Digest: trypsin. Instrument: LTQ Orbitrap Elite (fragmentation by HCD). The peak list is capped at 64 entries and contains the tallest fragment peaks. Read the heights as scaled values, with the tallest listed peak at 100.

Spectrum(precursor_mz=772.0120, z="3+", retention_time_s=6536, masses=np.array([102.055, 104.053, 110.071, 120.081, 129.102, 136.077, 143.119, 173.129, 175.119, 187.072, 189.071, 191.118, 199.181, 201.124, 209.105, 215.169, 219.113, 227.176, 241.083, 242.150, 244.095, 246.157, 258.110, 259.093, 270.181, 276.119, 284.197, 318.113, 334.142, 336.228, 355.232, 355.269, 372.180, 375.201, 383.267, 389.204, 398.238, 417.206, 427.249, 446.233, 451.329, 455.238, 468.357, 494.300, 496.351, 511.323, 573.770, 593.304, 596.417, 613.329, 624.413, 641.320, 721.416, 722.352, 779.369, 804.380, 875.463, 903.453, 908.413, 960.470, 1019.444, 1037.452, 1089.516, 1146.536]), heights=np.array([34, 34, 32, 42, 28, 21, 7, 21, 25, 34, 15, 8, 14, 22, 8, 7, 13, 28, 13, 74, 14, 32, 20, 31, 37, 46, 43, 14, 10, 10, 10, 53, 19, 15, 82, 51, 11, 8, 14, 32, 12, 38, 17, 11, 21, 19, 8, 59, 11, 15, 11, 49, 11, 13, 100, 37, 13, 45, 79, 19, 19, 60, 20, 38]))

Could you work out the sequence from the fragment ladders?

Neutral precursor mass: 2313.014 Da, from m/z 772.0120 at charge 3+.

y series read C-terminus first; origin at water plus a proton (19.018):
y1 175.119: +156.101 = R
y2 246.157: +71.038 = A
y3 375.201: +129.044 = E
y4 446.233: +71.032 = A
y5 593.304: +147.071 = F
y6 722.352: +129.048 = E
y7 779.369: +57.017 = G
y8 908.413: +129.044 = E
y9 1037.452: +129.039 = E
MH+ minus the last y ion: 1276.57 = an unassigned stretch

Here is the b series, read from the N-terminus and starting from a proton (1.007):
b2 219.113: +218.106 = a gap that fits A + F (order open)
b4 455.238: +236.125 = a gap that fits H + V (order open)
b5 641.320: +186.082 = W
b6 804.380: +163.060 = Y
b7 903.453: +99.073 = V
b8 960.470: +57.017 = G
b9 1089.516: +129.046 = E
b10 1146.536: +57.020 = G

Between the cleavages of b 1146.536 and y 1037.452, by the precursor mass: 131.04 = M

Reading, N- to C-terminus: [gap 218.106][gap 236.125]WYVGEGMEEGEFAEAR (unresolved stretches are given as masses).

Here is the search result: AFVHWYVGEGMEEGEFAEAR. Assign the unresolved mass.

AF accounts for the 218.106 gap (calc. 218.106).
VH accounts for the 236.125 gap (calc. 236.127).
Total: 2313.016 Da calculated, 2313.014 Da from the precursor.

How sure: 99%
Annotation: [(102.06, "imm E"), (104.05, "imm M"), (110.07, "imm H"), (120.08, "imm F"), (136.08, "imm Y"), (175.12, "y1"), (187.07, "int(GE)"), (189.07, "int(GM)"), (191.12, "a2"), (219.11, "b2"), (241.08, "int(EE-H2O)"), (244.10, "int(GEG)"), (246.16, "y2"), (259.09, "int(EE)"), (318.11, "int(EGM)"), (334.14, "int(GEF)"), (375.20, "y3"), (446.23, "y4"), (455.24, "b4"), (573.77, "b10^2"), (593.30, "y5"), (613.33, "a5"), (641.32, "b5"), (722.35, "y6"), (779.37, "y7"), (804.38, "b6"), (903.45, "b7"), (908.41, "y8"), (960.47, "b8"), (1019.44, "y9-H2O"), (1037.45, "y9"), (1089.52, "b9"), (1146.54, "b10")]